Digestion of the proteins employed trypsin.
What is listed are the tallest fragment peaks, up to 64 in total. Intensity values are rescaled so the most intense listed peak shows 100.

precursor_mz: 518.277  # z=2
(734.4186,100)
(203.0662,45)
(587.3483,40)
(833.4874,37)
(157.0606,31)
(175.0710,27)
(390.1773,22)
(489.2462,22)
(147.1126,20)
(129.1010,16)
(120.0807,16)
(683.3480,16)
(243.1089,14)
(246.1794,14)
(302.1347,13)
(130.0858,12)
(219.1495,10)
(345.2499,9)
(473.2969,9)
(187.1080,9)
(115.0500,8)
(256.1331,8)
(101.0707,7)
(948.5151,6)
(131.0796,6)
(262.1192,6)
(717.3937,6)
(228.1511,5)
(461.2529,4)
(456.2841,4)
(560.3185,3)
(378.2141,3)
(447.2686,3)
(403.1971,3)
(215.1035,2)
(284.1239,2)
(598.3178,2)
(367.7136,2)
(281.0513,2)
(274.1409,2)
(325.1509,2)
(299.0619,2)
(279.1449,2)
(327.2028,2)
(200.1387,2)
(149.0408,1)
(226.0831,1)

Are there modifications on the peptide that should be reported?
No, nothing to report.

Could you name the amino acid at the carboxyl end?
Lysine (K)

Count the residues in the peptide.
A total of 9 residues.

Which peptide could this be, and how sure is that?
SDVFNQVVK (0.99)

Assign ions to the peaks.
147.1126 [y1]; 246.1794 [y2]; 345.2499 [y3]; 587.3483 [y5]; 734.4186 [y6]; 367.7136 [y6^2]; 833.4874 [y7]; 948.5151 [y8]; 203.0662 [b2]; 302.1347 [b3]; 129.1010 [y1-H2O]; 130.0858 [y1-NH3]; 456.2841 [y4-NH3]; 717.3937 [y6-NH3]; 284.1239 [b3-H2O]; 175.0710 [a2]; 274.1409 [a3]; 187.1080 [internal-DV-CO]; 215.1035 [internal-DV]; 243.1089 [internal-NQ]; 262.1192 [internal-FN]; 327.2028 [internal-QVV]; 390.1773 [internal-FNQ]; 489.2462 [internal-VFNQ]; 101.0707 [imm Q]; 120.0807 [imm F]

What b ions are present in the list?
b2 and b3.

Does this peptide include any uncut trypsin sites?
Missed sites: 0.

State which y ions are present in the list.
y1, y2, y3, y5, y6, y7 and y8.